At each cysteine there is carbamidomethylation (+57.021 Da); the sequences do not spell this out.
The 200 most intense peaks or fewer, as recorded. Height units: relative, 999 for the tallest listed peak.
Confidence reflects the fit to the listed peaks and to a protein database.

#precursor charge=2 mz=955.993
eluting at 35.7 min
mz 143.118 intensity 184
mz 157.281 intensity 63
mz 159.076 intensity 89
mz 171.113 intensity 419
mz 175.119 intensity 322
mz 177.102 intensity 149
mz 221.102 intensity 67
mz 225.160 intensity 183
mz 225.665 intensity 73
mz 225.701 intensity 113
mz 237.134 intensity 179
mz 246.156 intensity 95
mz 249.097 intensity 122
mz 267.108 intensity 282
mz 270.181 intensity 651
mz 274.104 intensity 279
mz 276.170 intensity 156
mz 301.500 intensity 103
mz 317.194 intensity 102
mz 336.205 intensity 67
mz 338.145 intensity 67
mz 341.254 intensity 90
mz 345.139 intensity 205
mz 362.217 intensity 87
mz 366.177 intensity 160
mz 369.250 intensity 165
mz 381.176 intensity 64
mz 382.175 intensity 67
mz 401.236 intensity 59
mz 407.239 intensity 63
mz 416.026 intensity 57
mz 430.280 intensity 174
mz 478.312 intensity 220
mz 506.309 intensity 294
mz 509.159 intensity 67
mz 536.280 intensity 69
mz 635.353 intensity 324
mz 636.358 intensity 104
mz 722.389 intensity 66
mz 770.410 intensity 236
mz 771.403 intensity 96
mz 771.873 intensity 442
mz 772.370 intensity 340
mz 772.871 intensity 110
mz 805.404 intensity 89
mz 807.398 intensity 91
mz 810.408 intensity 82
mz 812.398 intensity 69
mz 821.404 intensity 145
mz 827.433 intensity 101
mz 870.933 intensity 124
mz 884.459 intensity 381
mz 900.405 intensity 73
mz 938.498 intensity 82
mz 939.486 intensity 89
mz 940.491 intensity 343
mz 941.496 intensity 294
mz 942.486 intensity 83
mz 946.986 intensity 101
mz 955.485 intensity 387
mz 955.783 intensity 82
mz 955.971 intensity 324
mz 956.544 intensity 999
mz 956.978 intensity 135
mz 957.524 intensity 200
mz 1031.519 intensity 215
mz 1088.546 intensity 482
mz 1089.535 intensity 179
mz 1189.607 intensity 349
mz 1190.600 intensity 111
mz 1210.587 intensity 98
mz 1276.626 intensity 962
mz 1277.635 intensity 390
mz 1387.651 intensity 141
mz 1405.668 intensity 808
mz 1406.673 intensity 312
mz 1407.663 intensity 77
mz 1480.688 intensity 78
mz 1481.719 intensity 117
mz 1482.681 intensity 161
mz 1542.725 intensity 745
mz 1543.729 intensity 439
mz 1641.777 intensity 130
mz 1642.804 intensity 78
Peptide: AVVVHESTGFGGPGGEIAAR
How sure: firm, 99%
Monoisotopic mass: 1909.9646 Da | Protein: 3-methyl-2-oxobutanoate dehydrogenase (2-methylpropanoyl-transferring) (OGH68_18885, A0ABY6I8L4) | Position in protein: 263-282 | Species: Streptomyces peucetius | Stretches of unproven order: A1-V2, P13-E16
Peak assignments:
1276.626  y14
1405.668  y15
1542.725  y16
270.181  b3
1088.546  y12
771.873  y16 2+
1543.729  y16 M+1
171.113  b2
1277.635  y14 M+1
884.459  y10
1189.607  y13
772.370  y16 2+ M+1
635.353  b6
175.119  y1
1406.673  y15 M+1
506.309  b5
267.108  internal HE
770.410  y8
478.312  a5
1031.519  y11
143.118  a2
237.134  internal VH
430.280  y4
369.250  b4
366.177  internal VHE
821.404  y17 2+
1387.651  y15-H2O
1641.777  y17
870.933  y18 2+
249.097  internal HE-H2O
1481.719  b16
1190.600  y13 M+1
772.871  y16 2+ M+2
636.358  b6 M+1
317.194  y3
946.986  prec-H2O 2+
827.433  y9
246.156  y2
341.254  a4
159.076  internal TG
810.408  y9-NH3
812.398  y17-H2O 2+
336.205  internal VVH
722.389  b7

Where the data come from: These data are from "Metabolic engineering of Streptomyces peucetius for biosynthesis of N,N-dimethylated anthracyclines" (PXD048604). In terms of species, the sample is from Streptomyces peucetius subsp. caesius. Cleavage enzyme: trypsin. Instrument used: Q Exactive HF. Fragmentation used: HCD.